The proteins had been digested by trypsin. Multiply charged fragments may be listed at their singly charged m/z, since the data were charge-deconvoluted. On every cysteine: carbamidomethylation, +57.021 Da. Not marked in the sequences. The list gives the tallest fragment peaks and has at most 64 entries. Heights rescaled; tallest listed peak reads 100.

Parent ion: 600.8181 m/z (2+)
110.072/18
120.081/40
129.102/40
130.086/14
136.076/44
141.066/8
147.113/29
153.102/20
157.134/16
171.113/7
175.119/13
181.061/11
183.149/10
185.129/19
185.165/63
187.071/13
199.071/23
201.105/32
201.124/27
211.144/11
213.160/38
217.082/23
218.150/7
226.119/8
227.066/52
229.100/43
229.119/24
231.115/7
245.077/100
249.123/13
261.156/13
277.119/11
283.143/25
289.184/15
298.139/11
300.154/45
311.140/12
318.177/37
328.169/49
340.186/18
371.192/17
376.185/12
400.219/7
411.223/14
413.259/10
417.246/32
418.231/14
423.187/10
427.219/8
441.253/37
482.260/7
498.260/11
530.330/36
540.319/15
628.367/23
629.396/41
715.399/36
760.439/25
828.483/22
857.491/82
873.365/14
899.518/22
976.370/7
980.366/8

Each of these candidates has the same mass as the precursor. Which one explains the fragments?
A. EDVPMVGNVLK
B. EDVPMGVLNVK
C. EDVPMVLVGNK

C, i.e. EDVPMVLVGNK. How many b and y ions does each candidate match? 6 for A, 5 for B and 9 for C.

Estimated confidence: confident
Annotated peaks:
y1-H2O+: 129.102
y1-NH3+: 130.086
y1+: 147.113
a2+: 217.082
b2-H2O+: 227.066
b2+: 245.077
y2+: 261.156
y3+: 318.177
internal VPM: 328.169
y4-NH3+: 400.219
y4+: 417.246
b4-H2O+: 423.187
internal PMVL: 441.253
y5+: 530.330
internal PMVLV: 540.319
y6+: 629.396
y7+: 760.439
y8+: 857.491